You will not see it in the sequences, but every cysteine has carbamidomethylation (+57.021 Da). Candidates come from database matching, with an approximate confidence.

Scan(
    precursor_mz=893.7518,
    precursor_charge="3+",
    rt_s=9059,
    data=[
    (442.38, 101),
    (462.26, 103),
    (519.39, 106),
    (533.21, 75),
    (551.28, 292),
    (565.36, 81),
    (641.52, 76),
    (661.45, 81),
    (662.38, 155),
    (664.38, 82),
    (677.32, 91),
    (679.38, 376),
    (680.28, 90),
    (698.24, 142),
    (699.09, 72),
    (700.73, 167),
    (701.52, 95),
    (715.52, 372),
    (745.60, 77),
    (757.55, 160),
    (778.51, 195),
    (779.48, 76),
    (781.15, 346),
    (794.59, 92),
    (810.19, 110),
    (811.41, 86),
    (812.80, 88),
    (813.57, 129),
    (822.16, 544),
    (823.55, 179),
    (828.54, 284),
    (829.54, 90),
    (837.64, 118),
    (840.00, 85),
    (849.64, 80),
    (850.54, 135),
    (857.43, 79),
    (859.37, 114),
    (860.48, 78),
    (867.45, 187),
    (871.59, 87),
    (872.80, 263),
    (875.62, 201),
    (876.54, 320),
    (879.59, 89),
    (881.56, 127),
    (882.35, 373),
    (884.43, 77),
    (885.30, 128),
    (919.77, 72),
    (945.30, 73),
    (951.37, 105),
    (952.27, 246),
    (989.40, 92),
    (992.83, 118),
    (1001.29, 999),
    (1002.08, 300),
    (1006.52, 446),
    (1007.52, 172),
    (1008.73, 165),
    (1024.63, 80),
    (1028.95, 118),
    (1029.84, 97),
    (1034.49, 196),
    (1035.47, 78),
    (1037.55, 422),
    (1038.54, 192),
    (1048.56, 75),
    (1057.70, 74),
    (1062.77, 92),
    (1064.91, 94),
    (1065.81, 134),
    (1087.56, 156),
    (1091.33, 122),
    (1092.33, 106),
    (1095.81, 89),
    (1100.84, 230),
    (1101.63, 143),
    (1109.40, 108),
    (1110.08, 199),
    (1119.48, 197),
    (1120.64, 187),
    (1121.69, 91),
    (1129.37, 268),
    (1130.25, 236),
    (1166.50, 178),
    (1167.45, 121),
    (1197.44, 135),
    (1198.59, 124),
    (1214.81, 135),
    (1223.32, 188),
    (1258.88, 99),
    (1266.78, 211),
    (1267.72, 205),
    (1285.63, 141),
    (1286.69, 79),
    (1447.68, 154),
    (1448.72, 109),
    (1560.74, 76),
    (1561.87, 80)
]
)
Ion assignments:
462.26 → b5
533.21 → y4-H2O
551.28 → y4
664.38 → b7
679.38 → y5
680.28 → y5 13C
715.52 → b13-H2O++
778.51 → y6
779.48 → y6 13C
781.15 → b14++
823.55 → y13++
837.64 → b15++
1001.29 → b18++
1006.52 → y8
1007.52 → y8 13C
1034.49 → b10
1035.47 → b10 13C
1119.48 → y9
1223.32 → y21++
1447.68 → b13
1448.72 → b13 13C
1560.74 → b14
1561.87 → b14 13C
Top candidate: SFGGISDQEIYSYILNNVQEQM[Oxidation]K
How sure: very likely, 90%
Modified residues: oxidation on M22 | Molecular formula: C117H179N29O41S | Theoretical neutral mass: 2678.2534 Da | Explained intensity: 31% | Bonds covered: 10 of 22 | Observed mass: 2678.234 Da

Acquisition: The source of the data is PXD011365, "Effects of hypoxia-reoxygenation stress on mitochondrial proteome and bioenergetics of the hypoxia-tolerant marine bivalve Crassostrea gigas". Biological source: Magallana gigas. Experimental condition: material: gill mitochondria; extract: phosphoprotein-enriched mitochondrial proteins. The peptides come from proteins digested with trypsin. The fragments were produced by CID. The fragment scans are low resolution (about ±0.5 m/z).